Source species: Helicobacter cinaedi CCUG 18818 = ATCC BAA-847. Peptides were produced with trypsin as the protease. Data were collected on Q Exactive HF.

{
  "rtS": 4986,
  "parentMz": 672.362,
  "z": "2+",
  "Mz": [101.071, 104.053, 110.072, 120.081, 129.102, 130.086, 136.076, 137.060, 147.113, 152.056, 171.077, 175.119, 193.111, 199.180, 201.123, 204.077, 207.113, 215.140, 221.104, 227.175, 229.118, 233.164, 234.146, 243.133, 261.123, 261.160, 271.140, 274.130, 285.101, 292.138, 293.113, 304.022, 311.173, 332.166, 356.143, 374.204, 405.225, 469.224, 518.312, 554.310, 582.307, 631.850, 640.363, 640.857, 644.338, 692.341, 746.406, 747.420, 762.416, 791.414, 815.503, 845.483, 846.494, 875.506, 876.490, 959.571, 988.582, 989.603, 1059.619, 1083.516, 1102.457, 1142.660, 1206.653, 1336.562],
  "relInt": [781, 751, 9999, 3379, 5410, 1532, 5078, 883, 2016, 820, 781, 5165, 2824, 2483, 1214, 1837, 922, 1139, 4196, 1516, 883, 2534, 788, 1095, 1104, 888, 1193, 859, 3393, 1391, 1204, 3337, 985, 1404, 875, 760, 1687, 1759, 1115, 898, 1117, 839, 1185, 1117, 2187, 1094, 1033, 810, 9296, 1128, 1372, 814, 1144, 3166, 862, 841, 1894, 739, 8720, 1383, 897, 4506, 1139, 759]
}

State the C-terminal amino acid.
That is arginine (R).

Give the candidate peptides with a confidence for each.
1. HM[Oxidation]ALIPYIVDR [99%]

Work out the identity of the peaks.
imm(M) (104.053) | imm(H) (110.072) | imm(Y) (136.076) | y1 (175.119) | int. LI-CO (199.180) | b2-CH4SO (221.104) | int. LI (227.175) | int. PY (261.123) | b2 (285.101) | b3-CH4SO (292.138) | int. M[Oxidation]AL (332.166) | b3 (356.143) | b4-CH4SO (405.225) | b4 (469.224) | b5-CH4SO (518.312) | a5 (554.310) | b5 (582.307) | precursor-CH4SO^2 (640.363) | y6 (762.416) | y7 (875.506) | y8 (988.582) | y9 (1059.619) | y10-CH4SO (1142.660) | y10 (1206.653)

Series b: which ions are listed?
b2, b3, b4 and b5.

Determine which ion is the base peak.
m/z 110.072 represents imm(H), namely the immonium ion of histidine.